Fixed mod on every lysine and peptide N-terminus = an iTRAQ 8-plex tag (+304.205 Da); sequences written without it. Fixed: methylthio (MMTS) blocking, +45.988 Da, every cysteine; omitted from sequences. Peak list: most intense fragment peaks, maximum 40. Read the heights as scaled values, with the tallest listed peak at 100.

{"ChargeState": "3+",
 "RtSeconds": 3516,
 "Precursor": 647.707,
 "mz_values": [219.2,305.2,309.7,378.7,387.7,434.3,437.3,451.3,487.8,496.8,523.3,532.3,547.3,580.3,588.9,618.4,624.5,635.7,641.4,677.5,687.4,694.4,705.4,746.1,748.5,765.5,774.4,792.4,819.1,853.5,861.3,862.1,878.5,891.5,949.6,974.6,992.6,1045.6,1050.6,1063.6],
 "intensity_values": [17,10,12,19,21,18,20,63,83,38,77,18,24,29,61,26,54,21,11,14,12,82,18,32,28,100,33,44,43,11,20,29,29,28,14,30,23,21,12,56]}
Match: EIASSVTAIANEK (very high)
Chemical formula: C70[13C]14H145N21[15N]2O28
Observed mass: 1940.099 Da
Assigned peaks:
m/z 765.5: y4
m/z 487.8: b7-H2O++
m/z 694.4: y3
m/z 523.3: b8-H2O++
m/z 451.3: y1
m/z 588.9: b9++
m/z 1063.6: b8
m/z 624.5: b10++
m/z 792.4: b5
m/z 496.8: b7++
m/z 774.4: b5-H2O
m/z 746.1: b12++
m/z 974.6: b7-H2O
m/z 878.5: y5
m/z 580.3: y2
m/z 748.5: y4-NH3
m/z 891.5: b6
m/z 618.4: b3
m/z 547.3: b2
m/z 992.6: b7
m/z 1045.6: b8-H2O
m/z 437.3: b6-H2O++
m/z 705.4: b4
m/z 434.3: b1
m/z 532.3: b8++
m/z 677.5: y3-NH3 or a4
m/z 949.6: y6
m/z 1050.6: y7
m/z 309.7: b3++
m/z 687.4: b4-H2O

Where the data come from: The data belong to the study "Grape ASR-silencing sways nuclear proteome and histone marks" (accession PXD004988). Origin (species): Vitis vinifera. The sample: strain: 41B embryogenic cell line; material: nuclei of embryogenic suspension cells; medium: half-strength MS medium with glycerol, maltose and naphthoxyacetic acid; extract: NaCl fraction (nucleosolic proteins); itraq mix: wild type (4 channels) and VvMSA-RNAi (4 channels). enzyme=trypsin. The mass spectrometer used for acquisition was LTQ Orbitrap Velos. Fragments were measured at unit resolution, so match them within 0.5 m/z.